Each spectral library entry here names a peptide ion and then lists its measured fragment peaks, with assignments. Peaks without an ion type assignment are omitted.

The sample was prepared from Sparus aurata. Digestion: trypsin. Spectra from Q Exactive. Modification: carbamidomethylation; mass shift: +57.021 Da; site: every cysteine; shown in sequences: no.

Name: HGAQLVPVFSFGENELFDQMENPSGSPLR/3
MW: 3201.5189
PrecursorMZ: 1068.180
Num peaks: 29
226.082 4 internal-EN-H2O
244.093 8 internal-EN
248.114 5 b3-H2O
266.125 5 b3
370.209 4 internal-GAQL
385.255 25 y3
394.183 9 b4
472.288 6 y4
479.273 5 a5
507.266 17 b5
529.309 11 y5
578.340 11 a6
606.336 100 b6
616.338 6 y6
713.393 70 y7
802.453 12 b8
806.885 5 b15(2+)
827.433 26 y8
949.525 7 b9
956.480 35 y9
1036.554 6 b10
1087.522 19 y10
1183.620 8 b11
1198.557 8 y11-NH3
1215.573 14 y11
1330.609 28 y12
1477.673 23 y13
1590.741 8 y14
1612.771 5 b15
Est. probability: 0.99